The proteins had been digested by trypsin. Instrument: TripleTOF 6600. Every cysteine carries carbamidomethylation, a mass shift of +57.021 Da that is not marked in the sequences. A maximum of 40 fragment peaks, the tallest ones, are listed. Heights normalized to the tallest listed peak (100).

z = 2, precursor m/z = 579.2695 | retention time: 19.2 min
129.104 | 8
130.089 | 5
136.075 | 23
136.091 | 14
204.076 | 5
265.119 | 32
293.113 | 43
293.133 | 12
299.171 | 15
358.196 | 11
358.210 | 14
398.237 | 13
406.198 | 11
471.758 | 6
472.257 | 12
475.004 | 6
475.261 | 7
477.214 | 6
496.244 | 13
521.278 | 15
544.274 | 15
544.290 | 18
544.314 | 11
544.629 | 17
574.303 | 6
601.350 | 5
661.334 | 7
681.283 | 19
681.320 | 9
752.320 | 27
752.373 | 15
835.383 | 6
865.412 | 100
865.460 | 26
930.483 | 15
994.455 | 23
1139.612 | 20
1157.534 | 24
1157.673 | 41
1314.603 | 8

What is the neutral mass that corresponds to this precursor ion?
Result 1156.524 Da; calc: (m/z − 1.00728) × 2.

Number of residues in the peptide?
Residues: 9.

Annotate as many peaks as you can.
129.10 = y1-18, 130.09 = y1-17, 136.08 = imm Y, 265.12 = a2, 293.11 = b2, 358.21 = y3, 406.20 = b3, 521.28 = y4, 865.41 = y7, 994.46 = y8, 1157.53 = precursor

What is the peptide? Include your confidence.
1. YELACYPNK (98%)

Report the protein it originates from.
Ribosome maturation protein SBDS (T265_12865, A0A074ZYQ3), residues 27 to 35; it is shared, with other genes numbering 1.

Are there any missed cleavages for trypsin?
There are none.

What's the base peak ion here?
At m/z 865.412: y7, corresponding to the last 7 residues (LACYPNK), charge 1+.

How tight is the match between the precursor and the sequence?
By calculation the m/z is 579.2684, which means an error of +1.9 ppm.